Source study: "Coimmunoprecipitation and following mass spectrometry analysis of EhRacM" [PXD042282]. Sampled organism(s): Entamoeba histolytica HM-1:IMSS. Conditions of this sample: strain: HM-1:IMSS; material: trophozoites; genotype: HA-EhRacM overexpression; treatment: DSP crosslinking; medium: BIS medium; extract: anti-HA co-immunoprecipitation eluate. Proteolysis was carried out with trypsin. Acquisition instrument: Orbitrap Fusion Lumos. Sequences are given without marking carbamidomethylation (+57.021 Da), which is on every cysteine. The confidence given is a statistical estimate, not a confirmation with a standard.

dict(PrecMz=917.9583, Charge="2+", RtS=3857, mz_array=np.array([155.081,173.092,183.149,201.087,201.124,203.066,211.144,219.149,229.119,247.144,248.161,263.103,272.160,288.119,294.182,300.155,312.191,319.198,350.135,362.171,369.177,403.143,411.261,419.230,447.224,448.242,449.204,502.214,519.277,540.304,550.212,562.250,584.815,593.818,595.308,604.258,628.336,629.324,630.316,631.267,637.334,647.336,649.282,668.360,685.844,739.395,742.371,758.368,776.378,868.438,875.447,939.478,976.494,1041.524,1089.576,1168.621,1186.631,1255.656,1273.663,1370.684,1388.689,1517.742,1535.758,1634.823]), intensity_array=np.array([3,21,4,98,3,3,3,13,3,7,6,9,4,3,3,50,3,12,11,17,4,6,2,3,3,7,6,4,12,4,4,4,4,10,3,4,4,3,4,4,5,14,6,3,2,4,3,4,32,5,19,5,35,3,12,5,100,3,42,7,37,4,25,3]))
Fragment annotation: [(173.09, "a2"), (183.15, "PL-CO internal"), (201.09, "b2"), (201.12, "TV internal"), (203.07, "DS internal"), (211.14, "PL internal"), (219.15, "VF-CO internal"), (229.12, "EV internal"), (247.14, "VF internal"), (248.16, "y2"), (263.10, "FD internal"), (272.16, "a3"), (294.18, "PLT-H2O internal"), (300.16, "b3"), (312.19, "PLT internal"), (319.20, "y3"), (350.14, "FDS internal"), (362.17, "VFD internal"), (411.26, "PLTV internal"), (419.23, "a4"), (447.22, "b4"), (448.24, "y4"), (449.20, "VFDS internal"), (519.28, "y5"), (540.30, "PLTVE internal"), (562.25, "b5"), (584.82, "y11-H2O 2+"), (593.82, "y11 2+"), (629.32, "y6-H2O"), (631.27, "b6-H2O"), (637.33, "y12 2+"), (647.34, "y6"), (649.28, "b6"), (668.36, "PLTVEQ internal"), (685.84, "y13-H2O 2+"), (758.37, "y7-H2O"), (776.38, "y7"), (875.45, "y8"), (976.49, "y9"), (1041.52, "b10-H2O"), (1089.58, "y10"), (1168.62, "y11-H2O"), (1186.63, "y11"), (1255.66, "y12-H2O"), (1273.66, "y12"), (1370.68, "y13-H2O"), (1388.69, "y13"), (1517.74, "y14-H2O"), (1535.76, "y14"), (1634.82, "y15")]
Interpretation: AEVFDSPLTVEQAEATK (99%)
Molecular formula: C80H127N19O30; Matched intensity: 93%; Bonds covered: 14 of 16; Source protein: Unconventional myosin IB (EHI_110810, C4LUC7); Protein's organism: Entamoeba histolytica